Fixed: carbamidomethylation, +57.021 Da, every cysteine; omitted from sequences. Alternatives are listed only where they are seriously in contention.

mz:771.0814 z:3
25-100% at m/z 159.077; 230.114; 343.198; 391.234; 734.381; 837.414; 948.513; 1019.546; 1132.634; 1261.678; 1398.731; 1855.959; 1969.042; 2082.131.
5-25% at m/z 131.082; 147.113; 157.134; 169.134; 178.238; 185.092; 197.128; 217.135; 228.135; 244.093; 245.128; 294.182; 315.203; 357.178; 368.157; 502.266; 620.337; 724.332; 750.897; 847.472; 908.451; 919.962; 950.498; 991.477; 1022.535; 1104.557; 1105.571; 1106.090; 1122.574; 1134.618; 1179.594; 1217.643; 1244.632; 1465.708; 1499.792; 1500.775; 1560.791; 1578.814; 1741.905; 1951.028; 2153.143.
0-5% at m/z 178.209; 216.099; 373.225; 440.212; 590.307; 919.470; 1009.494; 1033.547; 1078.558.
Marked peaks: 147.113: y1, 294.182: y2, 391.234: y3, 620.337: y5, 734.381: y6, 847.472: y7, 948.513: y8, 1019.546: y9, 1132.634: y10, 1261.678: y11, 1398.731: y12, 1499.792: y13, 1741.905: y15, 1855.959: y16, 1969.042: y17, 2082.131: y18, 2153.143: y19, 159.077: b2, 230.114: b3, 343.198: b4, 1179.594: b11, 590.307: b11^2, 373.225: y3-18, 502.266: y4-17, 1244.632: y11-17, 919.470: y16-18^2, 919.962: y16-17^2, 1951.028: y17-18, 1033.547: b10-17, 131.082: a2, 315.203: a4, 216.099: internal-NT, 217.135: internal-PF-28, 228.135: internal-IN, 244.093: internal-NE, 245.128: internal-PF, 357.178: internal-INE, 368.157: internal-THE
Possible identities:
1) TGAIINELTHEIATLNTQPFK, 99%
Chemical formula: C103H167N27O33 | Calculated monoisotopic mass: 2310.2220 Da | Share of listed intensity explained: 81% | Bond coverage: 17 of 20 | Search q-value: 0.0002 | Source protein: 5'-nucleotidase domain-containing protein 3-like (LOC113506463, A0A7E5WXU2) | Residues: 394-414 | Taxon: Trichoplusia ni | Order not shown by the fragments: T1-G2, E7-L8, T17-Q18

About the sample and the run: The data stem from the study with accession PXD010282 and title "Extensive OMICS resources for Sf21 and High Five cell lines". The study covers Spodoptera frugiperda and Trichoplusia ni. Conditions of this sample: strain: High Five; material: cells; extract: tryptic peptides, high pH reversed-phase prefractionated; method: MaxQuant Andromeda peak list, HCD FTMS. Protein cleavage by trypsin. Where isotope peaks gave a fragment's charge, it was converted to its singly charged m/z.